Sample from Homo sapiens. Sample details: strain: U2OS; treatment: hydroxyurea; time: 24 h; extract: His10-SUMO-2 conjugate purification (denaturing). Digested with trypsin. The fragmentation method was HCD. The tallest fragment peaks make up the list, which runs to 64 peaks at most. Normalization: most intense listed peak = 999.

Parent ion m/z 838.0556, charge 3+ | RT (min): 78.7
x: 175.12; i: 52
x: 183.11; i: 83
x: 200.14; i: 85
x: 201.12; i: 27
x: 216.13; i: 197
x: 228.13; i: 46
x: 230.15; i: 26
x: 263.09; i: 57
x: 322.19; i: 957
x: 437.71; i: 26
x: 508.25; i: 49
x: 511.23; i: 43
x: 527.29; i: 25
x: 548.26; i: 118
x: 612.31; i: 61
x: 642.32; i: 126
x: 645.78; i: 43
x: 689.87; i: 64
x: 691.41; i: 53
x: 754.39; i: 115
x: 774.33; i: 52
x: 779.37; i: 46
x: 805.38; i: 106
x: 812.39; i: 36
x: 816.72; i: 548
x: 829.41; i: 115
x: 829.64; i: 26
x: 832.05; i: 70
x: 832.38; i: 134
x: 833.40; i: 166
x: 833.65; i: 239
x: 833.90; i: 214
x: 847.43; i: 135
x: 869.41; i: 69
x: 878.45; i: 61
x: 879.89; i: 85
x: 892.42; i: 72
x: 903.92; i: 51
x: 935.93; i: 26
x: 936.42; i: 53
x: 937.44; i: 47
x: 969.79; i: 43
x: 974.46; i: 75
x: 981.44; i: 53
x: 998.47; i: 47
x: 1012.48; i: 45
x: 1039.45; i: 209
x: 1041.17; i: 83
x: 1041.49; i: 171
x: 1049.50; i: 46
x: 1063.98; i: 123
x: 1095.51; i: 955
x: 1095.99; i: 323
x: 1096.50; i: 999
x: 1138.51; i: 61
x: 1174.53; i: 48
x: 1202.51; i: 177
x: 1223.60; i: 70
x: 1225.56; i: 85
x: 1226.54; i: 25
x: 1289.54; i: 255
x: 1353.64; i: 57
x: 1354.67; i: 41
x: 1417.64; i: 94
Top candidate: RLQEDYSM[Oxidation]YSKPEDFVADFR, probability 0.99
Modifications: oxidation on M8
Error: +2.9 ppm
Matched intensity: 59%
Bonds covered: 13 of 19
Protein: Transcription intermediary factor 1-alpha (TRIM24, O15164)
Protein's organism: Homo sapiens
Stretches of unproven order: R1-E4, P12-E13, F15-V16, A17-D18
Marked peaks: 175.12 is y1, 216.13 is internal-SK, 322.19 is y2, 437.71 is b7-18(2+), 508.25 is y4, 511.23 is b8-18(2+), 527.29 is b4, 548.26 is y9(2+), 612.31 is y10(2+), 642.32 is b5, 754.39 is y6, 805.38 is b6, 816.72 is precursor-64(3+), 832.05 is precursor-18(3+), 832.38 is precursor-17(3+), 869.41 is y7, 879.89 is b14(2+), 892.42 is b7, 981.44 is y8-17, 1039.45 is b8, 1095.51 is y9, 1095.99 is b18(2+), 1138.51 is b9-64, 1202.51 is b9, 1223.60 is y10, 1289.54 is b10, 1353.64 is b11-64, 1417.64 is b11